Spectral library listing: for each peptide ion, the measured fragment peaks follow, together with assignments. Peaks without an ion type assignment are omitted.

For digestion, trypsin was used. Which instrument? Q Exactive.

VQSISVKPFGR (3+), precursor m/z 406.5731
```text
990.569/5 <y9>;
903.535/4 <y8>;
790.457/62 <y7>;
703.422/16 <y6>;
604.358/34 <y5>;
476.262/100 <y4>;
459.237/12 <y4-NH3>;
395.734/7 <y7++>;
379.209/6 <y3>;
315.167/5 <b3>;
302.682/5 <y5++>;
288.154/5 <SIS internal>;
270.146/10 <SIS-H2O internal>;
245.129/6 <PF internal>;
232.140/5 <y2>;
228.135/8 <b2>;
217.134/11 <PF-CO internal>;
216.098/5 <QS internal>;
211.108/7 <b2-NH3>;
201.124/15 <SI internal>;
198.087/8 <QS-H2O internal>;
175.119/14 <y1>;
173.129/52 <SI-CO internal>;
120.081/15 <imm(F)>;
101.070/4 <imm(Q)>
```
Confidence: 0.99

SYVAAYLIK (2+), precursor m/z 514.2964
```text
777.489/7 <y7>;
678.419/10 <y6>;
607.380/4 <y5>;
536.342/4 <y4>;
419.229/13 <AAYL internal>;
405.212/6 <YVAA internal>;
373.281/5 <y3>;
348.192/7 <AYL internal>;
306.145/19 <AAY internal>;
277.154/5 <YL internal>;
260.197/8 <y2>;
251.103/18 <b2>;
242.150/9 <VAA internal>;
235.108/5 <AY internal>;
227.176/3 <LI internal>;
223.108/100 <a2>;
199.181/11 <LI-CO internal>;
171.113/5 <VA internal>;
147.113/9 <y1>;
143.118/3 <VA-CO internal>;
136.076/42 <imm(Y)>;
130.087/4 <y1-NH3>;
129.102/4 <y1-H2O>
```
Confidence: 0.99